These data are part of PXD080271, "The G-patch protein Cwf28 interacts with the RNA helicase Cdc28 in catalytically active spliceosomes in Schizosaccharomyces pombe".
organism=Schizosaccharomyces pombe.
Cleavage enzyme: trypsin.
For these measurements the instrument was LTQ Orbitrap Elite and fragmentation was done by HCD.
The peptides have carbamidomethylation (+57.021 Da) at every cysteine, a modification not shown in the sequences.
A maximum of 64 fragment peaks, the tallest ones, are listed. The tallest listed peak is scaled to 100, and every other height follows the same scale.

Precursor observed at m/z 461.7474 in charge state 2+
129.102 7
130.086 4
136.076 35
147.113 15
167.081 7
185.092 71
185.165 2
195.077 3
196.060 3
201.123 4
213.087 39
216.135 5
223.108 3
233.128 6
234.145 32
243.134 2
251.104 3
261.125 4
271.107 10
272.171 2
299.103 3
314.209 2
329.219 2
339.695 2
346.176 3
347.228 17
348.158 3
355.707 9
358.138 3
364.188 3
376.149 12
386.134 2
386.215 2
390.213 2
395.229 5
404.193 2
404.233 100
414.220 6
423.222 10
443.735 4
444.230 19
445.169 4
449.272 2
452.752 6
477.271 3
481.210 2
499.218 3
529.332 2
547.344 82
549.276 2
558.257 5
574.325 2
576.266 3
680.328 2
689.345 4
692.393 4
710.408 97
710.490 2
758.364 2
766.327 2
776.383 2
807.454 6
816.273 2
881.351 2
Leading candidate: DPYSLLSK (confidence 99%)
Modified residues: none | Calculated mass: 921.4807 Da | Error: -0.5 ppm | Intensity explained: 85% | From protein: Pre-mRNA-splicing factor sap114 (sap114, O13900) | Position in protein: 217-224 | Protein's organism: Schizosaccharomyces pombe | Measured neutral mass: 921.480 Da
Ion assignments:
147.11,y1+
234.15,y2+
347.23,y3+
547.34,y5+
710.41,y6+
355.71,y6++
807.45,y7+
404.23,y7++
213.09,b2+
376.15,b3+
576.27,b5+
689.35,b6+
776.38,b7+
129.10,y1-H2O+
130.09,y1-NH3+
216.14,y2-H2O+
329.22,y3-H2O+
529.33,y5-H2O+
692.39,y6-H2O+
395.23,y7-H2O++
195.08,b2-H2O+
358.14,b3-H2O+
445.17,b4-H2O+
558.26,b5-H2O+
758.36,b7-H2O+
185.09,a2+
348.16,a3+
201.12,int. SL
223.11,int. YS-CO
233.13,int. PY-CO
251.10,int. YS
261.13,int. PY
314.21,int. SLL
346.18,int. YSL-H2O
364.19,int. YSL
477.27,int. YSLL
574.33,int. PYSLL
136.08,immonium Y